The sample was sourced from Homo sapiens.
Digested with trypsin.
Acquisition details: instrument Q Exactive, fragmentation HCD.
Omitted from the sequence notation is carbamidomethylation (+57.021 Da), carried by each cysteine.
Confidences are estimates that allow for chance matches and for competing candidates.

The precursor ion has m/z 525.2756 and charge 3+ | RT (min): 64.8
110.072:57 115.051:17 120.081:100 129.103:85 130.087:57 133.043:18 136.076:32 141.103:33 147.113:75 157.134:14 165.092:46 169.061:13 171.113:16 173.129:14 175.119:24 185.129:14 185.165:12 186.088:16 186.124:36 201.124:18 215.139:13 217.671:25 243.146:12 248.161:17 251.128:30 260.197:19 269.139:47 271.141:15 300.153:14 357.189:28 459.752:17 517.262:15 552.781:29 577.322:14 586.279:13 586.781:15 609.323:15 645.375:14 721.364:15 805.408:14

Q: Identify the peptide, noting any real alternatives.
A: NK(gg)IADLCHTFIK 0.99

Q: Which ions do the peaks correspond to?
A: Imm-F = 120.08, y1-18 = 129.10, y1 = 147.11, Imm-H = 110.07, y1-17 = 130.09, y9(2+) = 552.78, b2 = 357.19, y2 = 260.20, Imm-C(cam) = 133.04, y7(2+) = 459.75, y10(2+) = 609.32, y8(2+) = 517.26, y6 = 805.41, internal IA-28 = 157.13, internal IA = 185.13, y5 = 645.38

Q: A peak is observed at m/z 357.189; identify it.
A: At m/z 357.189: b2, corresponding to the first 2 residues (NK), charge 1+.

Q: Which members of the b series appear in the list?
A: b2.

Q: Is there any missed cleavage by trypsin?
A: No site was missed.

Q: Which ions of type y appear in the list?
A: y1, y2, y5, y6, y7, y8, y9 and y10.